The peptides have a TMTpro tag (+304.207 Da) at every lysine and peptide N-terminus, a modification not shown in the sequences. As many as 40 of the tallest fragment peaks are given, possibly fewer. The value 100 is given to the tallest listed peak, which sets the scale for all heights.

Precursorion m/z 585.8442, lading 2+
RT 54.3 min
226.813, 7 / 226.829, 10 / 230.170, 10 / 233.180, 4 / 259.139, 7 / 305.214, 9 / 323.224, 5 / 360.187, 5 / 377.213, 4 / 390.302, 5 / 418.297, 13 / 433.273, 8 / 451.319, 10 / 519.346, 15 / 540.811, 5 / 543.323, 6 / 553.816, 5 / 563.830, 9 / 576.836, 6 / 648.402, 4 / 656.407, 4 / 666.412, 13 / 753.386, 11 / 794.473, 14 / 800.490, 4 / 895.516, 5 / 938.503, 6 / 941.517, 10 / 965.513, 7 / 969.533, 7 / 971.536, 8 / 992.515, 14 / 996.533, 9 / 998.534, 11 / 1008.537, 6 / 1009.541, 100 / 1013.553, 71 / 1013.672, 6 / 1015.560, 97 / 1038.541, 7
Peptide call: LTFQTTR
Estimated probability: 99%
PTMs: only the fixed ones; Monoisotopic mass: 1169.6729 Da; Matched intensity: 20%; From protein: Uncharacterized protein (Bd2534, Q6MK76); Location: 242-248
Fragment assignments: 259.14 = y2-NH3 | 305.21 = cleaved tag | 360.19 = y3-NH3 | 377.21 = y3 | 390.30 = a1 | 418.30 = b1 | 519.35 = b2 | 576.84 = parent-H2O(2+) | 648.40 = b3-H2O | 666.41 = b3 | 753.39 = y6 | 794.47 = b4 | 895.52 = b5

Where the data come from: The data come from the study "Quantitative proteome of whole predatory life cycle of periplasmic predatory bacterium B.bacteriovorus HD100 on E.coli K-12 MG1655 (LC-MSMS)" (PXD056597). In terms of species, the sample is from Bdellovibrio bacteriovorus HD100. Protease used: trypsin. Instrument = Orbitrap Fusion Lumos.